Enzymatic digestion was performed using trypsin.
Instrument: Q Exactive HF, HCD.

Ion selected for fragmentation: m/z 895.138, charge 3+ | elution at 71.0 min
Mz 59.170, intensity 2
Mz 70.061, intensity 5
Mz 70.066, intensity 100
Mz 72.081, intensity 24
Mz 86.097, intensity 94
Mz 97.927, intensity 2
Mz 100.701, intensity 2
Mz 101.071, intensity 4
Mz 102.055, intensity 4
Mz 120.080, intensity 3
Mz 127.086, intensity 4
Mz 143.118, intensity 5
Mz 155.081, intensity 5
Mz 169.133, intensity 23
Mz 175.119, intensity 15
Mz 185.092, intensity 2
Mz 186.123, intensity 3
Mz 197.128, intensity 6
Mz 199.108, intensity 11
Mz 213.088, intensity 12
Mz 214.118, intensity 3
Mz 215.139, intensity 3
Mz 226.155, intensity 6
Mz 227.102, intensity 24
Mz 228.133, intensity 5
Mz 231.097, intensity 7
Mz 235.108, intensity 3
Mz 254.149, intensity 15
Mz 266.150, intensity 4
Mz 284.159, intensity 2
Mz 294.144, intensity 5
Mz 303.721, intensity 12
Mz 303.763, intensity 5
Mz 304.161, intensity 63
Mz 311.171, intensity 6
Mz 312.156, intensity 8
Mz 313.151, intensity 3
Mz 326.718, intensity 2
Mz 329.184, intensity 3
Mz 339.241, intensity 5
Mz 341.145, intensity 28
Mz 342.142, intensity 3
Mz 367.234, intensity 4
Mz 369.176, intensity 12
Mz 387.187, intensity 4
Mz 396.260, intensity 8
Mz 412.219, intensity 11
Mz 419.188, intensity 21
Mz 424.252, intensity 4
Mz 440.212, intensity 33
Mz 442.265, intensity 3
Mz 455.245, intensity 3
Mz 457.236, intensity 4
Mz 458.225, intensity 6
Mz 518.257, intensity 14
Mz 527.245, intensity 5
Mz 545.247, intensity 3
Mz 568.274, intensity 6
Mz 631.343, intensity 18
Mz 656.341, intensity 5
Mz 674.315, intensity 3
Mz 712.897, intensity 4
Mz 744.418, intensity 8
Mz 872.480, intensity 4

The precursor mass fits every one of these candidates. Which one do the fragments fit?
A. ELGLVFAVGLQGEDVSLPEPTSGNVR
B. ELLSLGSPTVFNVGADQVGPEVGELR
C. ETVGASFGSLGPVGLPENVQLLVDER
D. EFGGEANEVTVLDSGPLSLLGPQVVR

C
For the b and y ions, the match counts are 1 for A, 1 for B, 13 for C and 1 for D.

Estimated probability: 99%
Ions assigned: y1 +R 175.119, y2 +E 304.161, y3 +D 419.188, y4 +V 518.257, y5 +L 631.343, y6 +L 744.418, y7 +Q 872.480, y11++ 656.341, y12++ +L 712.897, b2 +ET 231.097, b4 +VG 387.187, b5 +A 458.225, b6 +S 545.247, b2-H2O 213.088, b3-H2O 312.156, b4-H2O 369.176, b5-H2O 440.212, b6-H2O 527.245, b7-H2O 674.315, a1 102.055, int GP-CO 127.086, int GP 155.081, int PV-CO 169.133, int NV-CO 186.123, int PV 197.128, int PE-CO 199.108, int NV 214.118, int PE 227.102, int VQ 228.133, int SF 235.108, int GPV 254.149, int GPVG 311.171, int TVGA 329.184, int PEN 341.145, int LGPV 367.234, int PENVQ 568.274, imm P 70.066, imm V 72.081, imm L/I 86.097, imm Q 101.071, imm F 120.080